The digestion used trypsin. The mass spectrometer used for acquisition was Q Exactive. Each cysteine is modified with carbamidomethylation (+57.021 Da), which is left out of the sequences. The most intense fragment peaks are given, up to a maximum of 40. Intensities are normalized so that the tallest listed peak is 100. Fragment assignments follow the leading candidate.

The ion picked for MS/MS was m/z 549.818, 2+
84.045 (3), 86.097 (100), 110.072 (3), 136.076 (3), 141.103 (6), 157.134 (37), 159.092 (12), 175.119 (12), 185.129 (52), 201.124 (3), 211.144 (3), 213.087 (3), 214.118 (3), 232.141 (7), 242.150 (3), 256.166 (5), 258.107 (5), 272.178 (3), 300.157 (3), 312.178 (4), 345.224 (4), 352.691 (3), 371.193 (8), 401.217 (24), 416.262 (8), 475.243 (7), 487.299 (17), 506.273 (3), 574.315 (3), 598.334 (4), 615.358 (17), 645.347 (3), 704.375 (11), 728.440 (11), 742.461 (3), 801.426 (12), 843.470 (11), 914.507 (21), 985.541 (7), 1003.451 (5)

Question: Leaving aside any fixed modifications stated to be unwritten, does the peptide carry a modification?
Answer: None.

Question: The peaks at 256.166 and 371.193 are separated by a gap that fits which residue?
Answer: Gap 115.027: aspartate (D), residue mass 115.027.

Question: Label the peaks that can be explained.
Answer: {"175.119": "y1", "232.141": "y2", "345.224": "y3", "416.262": "y4", "487.299": "y5", "615.358": "y6", "728.440": "y7", "843.470": "y8", "914.507": "y9", "985.541": "y10", "185.129": "b2", "256.166": "b3", "371.193": "b4", "598.334": "y6-NH3", "157.134": "a2", "242.150": "LQ internal", "258.107": "AAD internal", "300.157": "ADL internal", "84.045": "imm Q-NH3", "86.097": "imm L/I"}

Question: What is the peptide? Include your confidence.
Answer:
1. LAADLQAALGR: 0.99